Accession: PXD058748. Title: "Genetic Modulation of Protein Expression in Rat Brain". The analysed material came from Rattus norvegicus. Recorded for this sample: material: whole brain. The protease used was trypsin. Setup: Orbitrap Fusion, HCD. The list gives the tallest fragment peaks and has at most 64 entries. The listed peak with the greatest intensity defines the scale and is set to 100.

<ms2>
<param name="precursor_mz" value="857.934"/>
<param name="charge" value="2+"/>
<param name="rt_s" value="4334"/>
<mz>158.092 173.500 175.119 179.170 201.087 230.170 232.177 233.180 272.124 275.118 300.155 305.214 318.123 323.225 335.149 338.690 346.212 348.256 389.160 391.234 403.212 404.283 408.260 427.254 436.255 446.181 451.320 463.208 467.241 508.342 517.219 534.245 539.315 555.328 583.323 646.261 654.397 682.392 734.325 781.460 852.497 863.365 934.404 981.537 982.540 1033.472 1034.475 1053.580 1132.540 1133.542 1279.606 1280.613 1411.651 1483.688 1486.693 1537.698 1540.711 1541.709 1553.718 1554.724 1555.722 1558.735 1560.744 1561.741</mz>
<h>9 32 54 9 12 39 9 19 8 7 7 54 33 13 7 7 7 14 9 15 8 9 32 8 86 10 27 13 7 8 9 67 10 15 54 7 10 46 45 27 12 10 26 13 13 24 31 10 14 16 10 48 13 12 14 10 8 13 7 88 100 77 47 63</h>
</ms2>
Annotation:
436.255 b1+
534.245 y5+
175.119 y1+
305.214 intact tag
583.323 b2+
682.392 b3+
734.325 y7+
318.123 y2-NH3+
408.260 a1+
1034.475 y10+ iso1
781.460 b4+
934.404 y9+
1033.472 y10+
1133.542 y11+ iso1
555.328 a2+
1132.540 y11+
463.208 y4+
982.540 b6+ iso1
981.537 b6+
201.087 int AE
852.497 b5+
1279.606 y12+
654.397 a3+
863.365 y8+
446.181 y4-NH3+
517.219 y5-NH3+
389.160 y3-NH3+
158.092 y1-NH3+
272.124 int AEA
335.149 y2+
346.212 int FVV
300.155 int VAE
646.261 y6-NH3+
Match: (tmtpro)-MFVVAEAEAGAC(cam)R
ID confidence: 99%
Close rivals: n/a
Mods: a TMTpro tag on the N-terminus and carbamidomethylation on C12; Intensity explained: 51%; Bond coverage: 10 of 12; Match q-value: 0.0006; From protein: Sarcoplasmic/endoplasmic reticulum calcium ATPase 3 (Atp2a3, P18596); Position in protein: 366-378; Species: Rattus norvegicus; Order taken from the database: A7-E8, G10-A11